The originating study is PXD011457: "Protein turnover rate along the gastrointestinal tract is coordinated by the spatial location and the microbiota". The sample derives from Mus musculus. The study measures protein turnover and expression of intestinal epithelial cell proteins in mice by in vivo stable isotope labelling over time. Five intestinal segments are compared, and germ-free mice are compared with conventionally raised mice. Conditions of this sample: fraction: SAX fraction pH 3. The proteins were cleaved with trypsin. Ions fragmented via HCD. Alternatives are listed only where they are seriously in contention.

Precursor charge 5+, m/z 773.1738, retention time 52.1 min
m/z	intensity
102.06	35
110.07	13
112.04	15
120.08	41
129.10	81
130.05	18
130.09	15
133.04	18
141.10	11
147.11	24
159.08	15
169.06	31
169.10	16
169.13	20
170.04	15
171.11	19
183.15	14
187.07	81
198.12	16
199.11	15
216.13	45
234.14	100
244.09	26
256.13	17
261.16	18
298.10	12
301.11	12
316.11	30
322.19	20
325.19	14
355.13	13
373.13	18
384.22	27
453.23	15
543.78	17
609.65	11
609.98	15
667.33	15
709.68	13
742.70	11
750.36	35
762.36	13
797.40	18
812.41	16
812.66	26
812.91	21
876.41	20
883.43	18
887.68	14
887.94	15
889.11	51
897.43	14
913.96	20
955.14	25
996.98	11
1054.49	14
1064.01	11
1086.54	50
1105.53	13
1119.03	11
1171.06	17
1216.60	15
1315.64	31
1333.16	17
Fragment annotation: 147.11 (y1), 234.14 (y2), 913.96 (y15++), 609.65 (y15+++), 1064.01 (y18++), 709.68 (y18+++), 742.70 (y19+++), 1171.06 (y20++), 1333.16 (y23++), 889.11 (y23+++), 955.14 (y25+++), 130.05 (b1), 187.07 (b2), 316.11 (b3), 373.13 (b4), 750.36 (b22+++), 129.10 (y1-H2O), 130.09 (y1-NH3), 216.13 (y2-H2O), 169.06 (b2-H2O), 298.10 (b3-H2O), 355.13 (b4-H2O), 102.06 (a1), 159.08 (a2), 141.10 (internal PA-CO), 169.10 (internal PA), 171.11 (internal VA), 199.11 (internal PT), 244.09 (internal EN), 256.13 (internal PAS), 301.11 (internal GEN), 325.19 (internal PVQ), 384.22 (internal PASK), 110.07 (imm(H)), 120.08 (imm(F)), 609.98 (y15+++ iso1)
Ranking:
- (+42.01)-SGEGENPASKPTPVQDVQGDGRWMSLHHRFVADSK 90%
Mods: acetylation on the N-terminus; Mass error: +1.0 ppm; Explained intensity: 66%; Bond coverage: 13 of 34; Protein: Platelet-activating factor acetylhydrolase IB subunit alpha1 (Pafah1b3, Q61205); Protein positions: 2-36; Organism: Mus musculus; Observed mass: 3860.833 Da; Order taken from the database: E5-K10, P11-T12, P13-Q15, Q18-D20, G21-R22, W23-D33
Likely interfering peptide: AHIMPAEFSSC(+57.02)PLNSDEAVNK, 3+, precursor 773.03. Ions: 261.16 (y2), 322.19 (b3), 453.23 (b4), 762.36 (y7), 876.41 (y8), 897.43 (b8), 1086.54 (y10)